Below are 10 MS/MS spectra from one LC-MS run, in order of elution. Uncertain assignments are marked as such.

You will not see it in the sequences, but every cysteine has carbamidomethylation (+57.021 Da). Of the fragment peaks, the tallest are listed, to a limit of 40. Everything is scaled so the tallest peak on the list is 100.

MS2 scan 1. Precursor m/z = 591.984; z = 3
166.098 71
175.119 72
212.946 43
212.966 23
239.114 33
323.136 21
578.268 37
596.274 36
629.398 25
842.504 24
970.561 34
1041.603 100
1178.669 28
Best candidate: HTGTAQHAQNVEIIVR
Conf.: highly likely
Matched intensity: 71%
Cleavages seen: 7 of 15
Matched peaks: y1 at 175.119; y5 at 629.398; y7 at 842.504; y8 at 970.561; y9 at 1041.603; y10 at 1178.669; b2 at 239.114; b6 at 596.274; b6-H2O at 578.268

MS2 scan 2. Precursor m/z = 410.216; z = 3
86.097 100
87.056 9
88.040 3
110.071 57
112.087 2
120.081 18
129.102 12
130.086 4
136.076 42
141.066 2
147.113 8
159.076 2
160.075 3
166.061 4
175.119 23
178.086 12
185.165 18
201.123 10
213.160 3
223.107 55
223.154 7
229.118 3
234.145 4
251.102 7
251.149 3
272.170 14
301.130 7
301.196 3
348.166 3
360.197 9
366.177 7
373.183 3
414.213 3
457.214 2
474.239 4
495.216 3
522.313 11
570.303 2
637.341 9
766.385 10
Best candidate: SYLVEDIHPR
Conf.: almost certain
Matched intensity: 77%
Cleavages seen: 6 of 9
Matched peaks: y1 at 175.119; y2 at 272.170; y4 at 522.313; y5 at 637.341; y6 at 766.385; b2 at 251.102; a2 at 223.107; int(LV-CO) at 185.165; int(VE-CO) at 201.123; int(LV) at 213.160; int(IH-CO) at 223.154; int(VE) at 229.118; int(IH) at 251.149; int(DIH) at 366.177; int(EDIH) at 495.216; L/I immonium at 86.097; D immonium at 88.040; H immonium at 110.071; R-NH3 immonium at 112.087; Y immonium at 136.076

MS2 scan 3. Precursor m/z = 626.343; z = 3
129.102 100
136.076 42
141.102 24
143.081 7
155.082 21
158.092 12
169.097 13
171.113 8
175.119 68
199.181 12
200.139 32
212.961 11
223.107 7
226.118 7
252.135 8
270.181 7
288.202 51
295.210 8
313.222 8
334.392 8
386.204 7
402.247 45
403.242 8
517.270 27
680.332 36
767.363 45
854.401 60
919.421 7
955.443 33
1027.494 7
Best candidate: AKIVATLGPATSSYDQVR
Conf.: almost certain
Matched intensity: 67%
Cleavages seen: 9 of 17
Matched peaks: y1 at 175.119; y3 at 402.247; y4 at 517.270; y5 at 680.332; y6 at 767.363; y7 at 854.401; y8 at 955.443; b2 at 200.139; b3 at 313.222; y1-NH3 at 158.092; b3-H2O at 295.210; int(PA-CO) at 141.102; int(GP) at 155.082; int(PA) at 169.097; int(VA) at 171.113; int(GPA) at 226.118; Y immonium at 136.076

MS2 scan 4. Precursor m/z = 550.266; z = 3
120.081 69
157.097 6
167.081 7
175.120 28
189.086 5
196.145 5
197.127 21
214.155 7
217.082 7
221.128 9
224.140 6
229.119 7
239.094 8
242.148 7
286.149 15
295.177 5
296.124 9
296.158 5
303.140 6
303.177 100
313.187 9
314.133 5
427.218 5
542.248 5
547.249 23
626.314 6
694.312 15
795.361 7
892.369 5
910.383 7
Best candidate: QLAPSELDTFEDQR
Conf.: almost certain
Matched intensity: 85%
Cleavages seen: 9 of 13
Matched peaks: y1 at 175.120; y2 at 303.177; y4 at 547.249; y5 at 694.312; y6 at 795.361; y7 at 910.383; b2 at 242.148; b3 at 313.187; b6 at 626.314; y2-NH3 at 286.149; y7-H2O at 892.369; b2-H2O at 224.140; b3-H2O at 295.177; b3-NH3 at 296.158; a2 at 214.155; int(SE-CO) at 189.086; int(SE) at 217.082; int(LD) at 229.119; int(PSE-H2O) at 296.124; int(PSE) at 314.133; int(PSEL) at 427.218; int(PSELD) at 542.248; F immonium at 120.081

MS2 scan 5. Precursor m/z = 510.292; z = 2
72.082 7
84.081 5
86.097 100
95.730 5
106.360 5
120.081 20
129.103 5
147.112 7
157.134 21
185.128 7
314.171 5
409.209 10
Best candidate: LAAEIIFDK
Conf.: highly likely
Matched intensity: 91%
Cleavages seen: 3 of 8
Matched peaks: y1 at 147.112; y3 at 409.209; b2 at 185.128; y1-H2O at 129.103; a2 at 157.134; int(AEI) at 314.171; K-NH3 immonium at 84.081; L/I immonium at 86.097; F immonium at 120.081

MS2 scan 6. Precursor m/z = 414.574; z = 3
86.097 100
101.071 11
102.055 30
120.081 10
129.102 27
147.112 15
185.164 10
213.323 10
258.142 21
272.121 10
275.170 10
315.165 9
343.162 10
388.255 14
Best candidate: VGDAVEALVLQK
Conf.: highly likely
Matched intensity: 90%
Cleavages seen: 5 of 11
Matched peaks: y1 at 147.112; y2 at 275.170; y3 at 388.255; b3 at 272.121; b4 at 343.162; y2-NH3 at 258.142; a2 at 129.102; a4 at 315.165; L/I immonium at 86.097; Q immonium at 101.071; E immonium at 102.055

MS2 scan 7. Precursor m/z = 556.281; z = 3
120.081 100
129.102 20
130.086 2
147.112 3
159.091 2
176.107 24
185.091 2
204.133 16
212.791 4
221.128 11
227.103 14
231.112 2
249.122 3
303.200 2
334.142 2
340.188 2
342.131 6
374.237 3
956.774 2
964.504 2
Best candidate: FTDPEIKEAFDAVGK
Conf.: highly likely
Matched intensity: 83%
Cleavages seen: 6 of 14
Matched peaks: y1 at 147.112; y2 at 204.133; y3 at 303.200; y4 at 374.237; y9 at 964.504; b2 at 249.122; y1-H2O at 129.102; y1-NH3 at 130.086; b2-H2O at 231.112; a2 at 221.128; int(PE) at 227.103; int(DPE) at 342.131; F immonium at 120.081

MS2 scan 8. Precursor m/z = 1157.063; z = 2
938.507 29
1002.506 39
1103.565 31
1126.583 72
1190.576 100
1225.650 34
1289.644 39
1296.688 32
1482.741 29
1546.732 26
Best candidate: VAGGYTAFDAAVSTPELM(+15.99)GQVGR
Conf.: about even
Matched peaks: y9 at 1002.506; y10 at 1103.565; y11 at 1190.576; y12 at 1289.644; y15 at 1546.732; y11-CH4SO at 1126.583; y12-CH4SO at 1225.650; y13-CH4SO at 1296.688; y15-CH4SO at 1482.741

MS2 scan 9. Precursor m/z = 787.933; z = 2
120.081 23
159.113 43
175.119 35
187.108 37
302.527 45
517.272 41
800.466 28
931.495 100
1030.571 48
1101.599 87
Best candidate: SVSSLAVMGLLPSSAR
Conf.: highly likely
Matched intensity: 86%
Cleavages seen: 7 of 15
Matched peaks: y1 at 175.119; y5 at 517.272; y8 at 800.466; y9 at 931.495; y10 at 1030.571; y11 at 1101.599; b2 at 187.108; a2 at 159.113

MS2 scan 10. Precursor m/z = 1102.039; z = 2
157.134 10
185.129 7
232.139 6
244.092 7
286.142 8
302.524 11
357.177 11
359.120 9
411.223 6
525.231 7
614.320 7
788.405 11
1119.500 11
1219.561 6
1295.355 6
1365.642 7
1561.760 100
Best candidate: ALGDADVPVFVESDQEWLGR
Conf.: highly likely
Matched intensity: 83%
Cleavages seen: 7 of 19
Matched peaks: y2 at 232.139; y6 at 788.405; y9 at 1119.500; y11 at 1365.642; y13 at 1561.760; b2 at 185.129; b4 at 357.177; b6-H2O at 525.231; a2 at 157.134; int(DQ) at 244.092; int(GDAD) at 359.120; int(DVPV) at 411.223

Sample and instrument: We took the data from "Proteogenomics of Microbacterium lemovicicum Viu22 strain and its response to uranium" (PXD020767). Species: Microbacterium sp. LEw-1055. Recorded for this sample: strain: Viu22. Proteolysis: trypsin. The data come from Q Exactive HF.